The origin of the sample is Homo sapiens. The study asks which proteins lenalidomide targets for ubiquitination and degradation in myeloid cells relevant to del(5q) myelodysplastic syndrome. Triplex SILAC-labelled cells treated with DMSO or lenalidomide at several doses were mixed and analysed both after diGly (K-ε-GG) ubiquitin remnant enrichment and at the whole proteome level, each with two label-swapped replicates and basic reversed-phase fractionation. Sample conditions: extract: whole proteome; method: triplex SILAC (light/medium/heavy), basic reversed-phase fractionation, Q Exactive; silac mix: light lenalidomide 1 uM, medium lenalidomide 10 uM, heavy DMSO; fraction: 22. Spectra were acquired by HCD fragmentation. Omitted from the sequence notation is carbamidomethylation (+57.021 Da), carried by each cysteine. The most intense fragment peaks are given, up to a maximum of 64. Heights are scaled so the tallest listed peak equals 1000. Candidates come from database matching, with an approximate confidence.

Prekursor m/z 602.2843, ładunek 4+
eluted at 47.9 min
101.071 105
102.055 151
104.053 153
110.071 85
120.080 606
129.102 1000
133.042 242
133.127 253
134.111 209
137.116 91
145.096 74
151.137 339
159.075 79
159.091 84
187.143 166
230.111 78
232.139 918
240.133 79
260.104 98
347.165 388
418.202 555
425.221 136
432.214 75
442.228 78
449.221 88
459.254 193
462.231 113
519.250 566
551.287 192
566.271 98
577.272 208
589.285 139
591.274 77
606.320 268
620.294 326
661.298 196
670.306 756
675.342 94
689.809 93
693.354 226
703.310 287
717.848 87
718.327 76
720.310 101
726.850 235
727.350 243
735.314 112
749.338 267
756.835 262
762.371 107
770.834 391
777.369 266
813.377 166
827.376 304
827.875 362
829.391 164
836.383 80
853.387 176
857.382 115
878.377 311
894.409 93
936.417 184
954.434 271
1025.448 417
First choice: KTTQFSCTLGEKFEETTADGR, probability 0.99
PTMs: only the fixed ones
Molecular formula: C101H160N28O38S
Mass error: -3.7 ppm
Bonds covered: 15 of 20
Source protein: Fatty acid-binding protein 5 (FABP5, Q01469)
Organism: Homo sapiens
Peak assignments:
101.071 105 immonium Q
102.055 151 immonium E
104.053 153 ?
110.071 85 ?
120.080 606 immonium F
129.102 1000 ?
133.042 242 immonium C(cam)
133.127 253 ?
134.111 209 ?
137.116 91 ?
145.096 74 ?
151.137 339 ?
159.075 79 ?
159.091 84 ?
187.143 166 ?
230.111 78 int TQ
232.139 918 y2
240.133 79 ?
260.104 98 ?
347.165 388 y3
418.202 555 y4
425.221 136 ?
432.214 75 ?
442.228 78 b4-NH3
449.221 88 ?
459.254 193 b4
462.231 113 int GEKF
519.250 566 y5
551.287 192 ?
566.271 98 ?
577.272 208 y10++
589.285 139 b5-NH3
591.274 77 ?
606.320 268 b5
620.294 326 y6
661.298 196 y12-H2O++
670.306 756 y12++
675.342 94 b6-H2O
689.809 93 ?
693.354 226 b6
703.310 287 ?
717.848 87 y13-H2O++
718.327 76 y13-NH3++
720.310 101 ?
726.850 235 y13++
727.350 243 y13++ 13C
735.314 112 ?
749.338 267 y7
756.835 262 ?
762.371 107 ?
770.834 391 ?
777.369 266 y14++
813.377 166 ?
827.376 304 ?
827.875 362 ?
829.391 164 b14++
836.383 80 ?
853.387 176 b7
857.382 115 y15++
878.377 311 y8
894.409 93 ?
936.417 184 b8-H2O
954.434 271 b8
1025.448 417 y9